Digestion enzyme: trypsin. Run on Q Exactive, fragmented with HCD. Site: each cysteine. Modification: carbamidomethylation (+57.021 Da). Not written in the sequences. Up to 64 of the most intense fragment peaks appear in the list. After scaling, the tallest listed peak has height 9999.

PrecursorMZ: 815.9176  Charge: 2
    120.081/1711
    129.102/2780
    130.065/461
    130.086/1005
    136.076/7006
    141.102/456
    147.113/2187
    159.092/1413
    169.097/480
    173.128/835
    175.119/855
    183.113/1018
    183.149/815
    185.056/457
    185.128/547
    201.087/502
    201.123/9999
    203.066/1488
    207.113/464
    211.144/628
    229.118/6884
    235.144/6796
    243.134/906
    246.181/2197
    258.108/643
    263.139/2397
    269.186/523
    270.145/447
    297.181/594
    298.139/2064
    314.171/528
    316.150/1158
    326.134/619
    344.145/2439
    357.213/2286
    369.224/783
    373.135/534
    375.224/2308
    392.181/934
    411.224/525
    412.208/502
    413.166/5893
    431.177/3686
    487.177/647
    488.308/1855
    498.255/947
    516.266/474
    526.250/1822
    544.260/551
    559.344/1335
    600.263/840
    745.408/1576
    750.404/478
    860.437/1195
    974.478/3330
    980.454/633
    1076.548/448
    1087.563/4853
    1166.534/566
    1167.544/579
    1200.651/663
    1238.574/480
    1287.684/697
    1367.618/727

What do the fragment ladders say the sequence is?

In neutral form, the 2+ precursor at m/z 815.9176 has a mass of 1629.821 Da.

y ladder from the C-terminus, baseline water + proton = 19.018:
y1 147.113: +128.095 = K
y2 246.181: +99.068 = V
y3 375.224: +129.043 = E
y4 488.308: +113.084 = L/I
y5 559.344: +71.036 = A
y? 745.408: +186.064 = tentatively W, or A + D, or E + G, order unknown
y? 860.437: +115.029 = D
y? 974.478: +114.041 = N
y? 1087.563: +113.085 = L/I
y? 1200.651: +113.088 = L/I
y? 1287.684: +87.033 = S
Mass difference, last y ion to MH+: 343.14 = a stretch of undetermined residues

Reading the b ions from the N-terminus, with a proton (1.007) as the start:
b2 229.118: +228.111 = tentatively D + L/I, or E + V, or M + P, order unknown
b3 344.145: +115.027 = D
b4 431.177: +87.032 = S
b5 544.260: +113.083 = L/I

These singly charged ions give only part of the sequence: <228.111>DSLLND<186.064>ALEVK. L is written for L/I.

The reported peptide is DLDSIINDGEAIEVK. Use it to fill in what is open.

228.111: DL, 228.111 by calculation
186.064: GE, 186.064 by calculation
The peptide's calculated mass is 1629.810 Da.

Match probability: 99%
Labelled peaks:
147.113: y1
246.181: y2
375.224: y3
488.308: y4
559.344: y5
745.408: y7
860.437: y8
974.478: y9
1087.563: y10
1200.651: y11
1287.684: y12
229.118: b2
344.145: b3
431.177: b4
544.260: b5
129.102: y1-H2O
130.086: y1-NH3
357.213: y3-H2O
326.134: b3-H2O
413.166: b4-H2O
526.250: b5-H2O
201.123: a2
316.150: a3
516.266: a5
185.056: int(DS-H2O)
185.128: int(AI)
201.087: int(EA)
203.066: int(DS)
243.134: int(IE)
258.108: int(GEA)
314.171: int(EAI)
373.135: int(DGEA)